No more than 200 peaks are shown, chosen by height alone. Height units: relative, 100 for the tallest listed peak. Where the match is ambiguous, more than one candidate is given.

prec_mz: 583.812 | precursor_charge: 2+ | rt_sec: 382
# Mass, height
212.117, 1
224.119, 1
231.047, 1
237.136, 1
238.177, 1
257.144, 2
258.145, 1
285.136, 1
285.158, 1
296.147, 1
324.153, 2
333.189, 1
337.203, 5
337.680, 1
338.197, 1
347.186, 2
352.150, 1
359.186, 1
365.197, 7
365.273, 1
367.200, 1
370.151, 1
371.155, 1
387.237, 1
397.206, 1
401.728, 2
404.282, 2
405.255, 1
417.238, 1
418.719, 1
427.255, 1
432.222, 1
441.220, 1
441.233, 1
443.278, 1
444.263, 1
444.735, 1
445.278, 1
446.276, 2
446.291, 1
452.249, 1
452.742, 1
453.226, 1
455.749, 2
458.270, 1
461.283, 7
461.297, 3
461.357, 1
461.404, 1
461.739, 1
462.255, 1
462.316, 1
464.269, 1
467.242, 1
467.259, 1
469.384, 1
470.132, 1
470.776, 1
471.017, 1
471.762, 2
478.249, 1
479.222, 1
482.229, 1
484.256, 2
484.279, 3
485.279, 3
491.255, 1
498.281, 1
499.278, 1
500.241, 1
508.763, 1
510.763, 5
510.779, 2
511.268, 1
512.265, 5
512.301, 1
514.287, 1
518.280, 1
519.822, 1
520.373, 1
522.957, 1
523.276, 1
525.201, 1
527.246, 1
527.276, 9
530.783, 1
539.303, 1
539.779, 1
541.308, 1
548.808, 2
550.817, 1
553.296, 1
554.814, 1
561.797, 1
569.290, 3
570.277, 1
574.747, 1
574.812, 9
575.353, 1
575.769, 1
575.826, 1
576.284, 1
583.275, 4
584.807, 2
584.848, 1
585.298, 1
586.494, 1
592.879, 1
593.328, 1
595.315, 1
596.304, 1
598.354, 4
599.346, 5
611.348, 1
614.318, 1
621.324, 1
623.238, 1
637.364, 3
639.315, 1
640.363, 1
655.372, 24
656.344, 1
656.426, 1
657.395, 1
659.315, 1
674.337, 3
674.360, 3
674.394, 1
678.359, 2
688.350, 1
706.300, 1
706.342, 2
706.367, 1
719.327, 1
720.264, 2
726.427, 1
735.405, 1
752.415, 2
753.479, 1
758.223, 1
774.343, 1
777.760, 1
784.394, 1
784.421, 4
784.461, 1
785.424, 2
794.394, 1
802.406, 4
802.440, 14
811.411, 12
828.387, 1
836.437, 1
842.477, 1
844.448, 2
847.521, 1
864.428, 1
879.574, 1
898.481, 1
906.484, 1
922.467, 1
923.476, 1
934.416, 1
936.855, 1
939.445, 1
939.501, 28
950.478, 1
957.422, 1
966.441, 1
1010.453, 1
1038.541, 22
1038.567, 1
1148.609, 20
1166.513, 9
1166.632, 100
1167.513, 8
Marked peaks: 1166.632 precursor+, 939.501 y8+, 655.372 y6+, 802.440 y7+, 574.812 precursor-H2O++, 365.197 b4+, 461.283 y4+, 510.763 b10++, 512.265 b5+, 337.203 a4+, 598.354 y5+, 784.421 y7-H2O+, 637.364 y6-H2O+, 569.290 b6+, 785.424 y7-H2O+ iso1, 401.728 y7++, 347.186 b4-H2O+, 510.779 y9-H2O++, 706.342 b7+, 539.779 y10-NH3++, 387.237 y3-NH3+, 539.303 y10-H2O++, 461.739 y8-NH3++, 479.222 internal-HFGH, 511.268 b10++ iso1, 443.278 y4-H2O+, 444.263 y4-NH3+, 922.467 y8-NH3+, 923.476 y8-NH3+ iso1, 688.350 b7-H2O+, 864.428 b9+, 1038.567 y9+
Sequences that fit: {"AGVHFGHGTRK": "99%"}
Molecular formula: C51H79N19O13
Matched intensity: 52%
Bond coverage: 8 of 10
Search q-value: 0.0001
Order taken from the database: A1-G2, G8-T9

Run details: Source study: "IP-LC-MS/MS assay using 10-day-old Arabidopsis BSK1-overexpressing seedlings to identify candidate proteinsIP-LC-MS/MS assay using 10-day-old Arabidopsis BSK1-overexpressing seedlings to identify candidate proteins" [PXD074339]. Source species: Arabidopsis thaliana. Sample details: material: seedlings; time: 10 days; extract: anti-GFP immunoprecipitation. Protease used: trypsin. Spectra were acquired by CID fragmentation; the instrument was timsTOF Pro.